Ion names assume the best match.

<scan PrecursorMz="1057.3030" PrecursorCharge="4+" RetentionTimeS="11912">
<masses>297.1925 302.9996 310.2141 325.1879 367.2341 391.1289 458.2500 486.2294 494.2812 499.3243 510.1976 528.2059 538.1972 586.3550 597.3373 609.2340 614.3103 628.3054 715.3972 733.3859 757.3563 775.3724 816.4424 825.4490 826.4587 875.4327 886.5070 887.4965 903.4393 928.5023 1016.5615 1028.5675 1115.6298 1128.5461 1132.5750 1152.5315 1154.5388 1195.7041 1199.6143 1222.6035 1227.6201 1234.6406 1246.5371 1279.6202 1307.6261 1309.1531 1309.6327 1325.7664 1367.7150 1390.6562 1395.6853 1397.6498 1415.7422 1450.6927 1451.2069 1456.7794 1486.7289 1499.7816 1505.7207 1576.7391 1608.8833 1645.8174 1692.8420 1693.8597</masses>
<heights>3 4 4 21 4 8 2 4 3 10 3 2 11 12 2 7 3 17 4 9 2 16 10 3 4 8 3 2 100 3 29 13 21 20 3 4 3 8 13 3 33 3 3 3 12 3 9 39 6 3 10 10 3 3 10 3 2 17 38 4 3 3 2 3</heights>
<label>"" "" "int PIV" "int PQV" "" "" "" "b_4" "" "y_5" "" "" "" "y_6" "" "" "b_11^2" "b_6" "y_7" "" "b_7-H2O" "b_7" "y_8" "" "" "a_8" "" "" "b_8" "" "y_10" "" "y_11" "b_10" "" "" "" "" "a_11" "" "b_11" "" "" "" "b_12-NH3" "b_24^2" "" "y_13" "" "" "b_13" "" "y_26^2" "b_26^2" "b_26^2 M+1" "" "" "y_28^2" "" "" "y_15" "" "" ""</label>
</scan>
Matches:
- VRDDAAFQPQVPAPPQPRPPGHEEPWPIVLSTESPAALK at M+1 (0.85)
- VRDDAAFQPQVPAPPQ[+0.9840]PRPPGHEEPWPIVLSTESPAALK (0.05)
Theoretical neutral mass: 4224.1756 Da; Bonds covered: 15 of 38; Protein match: Rho guanine nucleotide exchange factor 16 (ARHGEF16, Q5VV41); Stretches of unproven order: V1-D4, P9-Q10, P12-A13, P14-E24, P25-W26, P27-I28, L30-S31, P35-K39

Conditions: The sample material stems from Homo sapiens. Digestion: trypsin. The method of fragmentation was HCD.